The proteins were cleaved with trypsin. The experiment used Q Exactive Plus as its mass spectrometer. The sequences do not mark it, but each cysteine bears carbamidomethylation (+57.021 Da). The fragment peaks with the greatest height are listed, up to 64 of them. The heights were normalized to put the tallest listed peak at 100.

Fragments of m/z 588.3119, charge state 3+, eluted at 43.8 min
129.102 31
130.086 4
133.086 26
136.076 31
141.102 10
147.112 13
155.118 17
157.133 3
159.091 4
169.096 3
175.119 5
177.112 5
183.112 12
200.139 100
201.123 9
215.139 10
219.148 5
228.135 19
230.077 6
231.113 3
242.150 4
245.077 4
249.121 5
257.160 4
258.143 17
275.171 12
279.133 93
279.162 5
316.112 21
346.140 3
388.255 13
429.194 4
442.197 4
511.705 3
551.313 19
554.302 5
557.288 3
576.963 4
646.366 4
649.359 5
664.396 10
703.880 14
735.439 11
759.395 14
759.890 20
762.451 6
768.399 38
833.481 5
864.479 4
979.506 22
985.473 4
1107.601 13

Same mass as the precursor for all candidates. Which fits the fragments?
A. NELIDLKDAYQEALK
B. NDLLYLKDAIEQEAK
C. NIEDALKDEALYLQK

Answer: C
b and y ions matched to peaks: 2 for A, 2 for B and 14 for C.

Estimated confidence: 99%
Annotated peaks: 129.102 y1-H2O, 130.086 y1-NH3, 136.076 Imm-Y, 147.112 y1, 200.139 a2, 228.135 b2, 242.150 internal LQ, 245.077 internal ED, 257.160 y2-H2O, 258.143 y2-NH3, 275.171 y2, 316.112 internal EDA, 388.255 y3, 429.194 internal IEDA, 551.313 y4, 554.302 y9^2+, 646.366 y11^2+, 664.396 y5, 703.880 y12^2+, 735.439 y6, 759.395 y13-H2O^2+, 759.890 y13-NH3^2+, 768.399 y13^2+, 864.479 y7, 979.506 y8, 1107.601 y9